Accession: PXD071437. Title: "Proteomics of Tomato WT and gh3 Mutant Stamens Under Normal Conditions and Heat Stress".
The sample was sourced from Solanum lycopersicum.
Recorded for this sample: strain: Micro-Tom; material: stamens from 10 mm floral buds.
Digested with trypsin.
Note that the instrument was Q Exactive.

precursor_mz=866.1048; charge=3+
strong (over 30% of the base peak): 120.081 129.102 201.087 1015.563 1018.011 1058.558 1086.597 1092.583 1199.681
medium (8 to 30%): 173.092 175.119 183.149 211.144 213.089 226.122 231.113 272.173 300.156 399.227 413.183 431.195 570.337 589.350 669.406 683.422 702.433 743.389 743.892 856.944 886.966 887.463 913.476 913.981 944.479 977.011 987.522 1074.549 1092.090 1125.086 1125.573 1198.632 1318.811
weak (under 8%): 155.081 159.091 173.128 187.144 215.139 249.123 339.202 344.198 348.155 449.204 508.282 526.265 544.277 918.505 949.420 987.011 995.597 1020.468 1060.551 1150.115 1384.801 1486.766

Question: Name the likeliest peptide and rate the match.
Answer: EAFTLFDTDGDGKIAPSELGILMR (near certain)

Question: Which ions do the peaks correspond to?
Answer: y9 1015.56, F immonium 120.08, y10 1086.60, y11 1199.68, b2 201.09, y19++ 1018.01, b4-H2O 431.20, int. ELG 300.16, y21++ 1125.09, y6 702.43, a2 173.09, y1 175.12, y18++ 944.48, y5 589.35, y17++ isotope 887.46, y20++ 1074.55, int. FT-H2O 231.11, y17++ 886.97, y8 918.51, int. TL 215.14, y9++ 508.28, int. TL-CO 187.14, y13 1384.80, b3 348.16, b4 449.20, int. FT 249.12, b5-H2O 544.28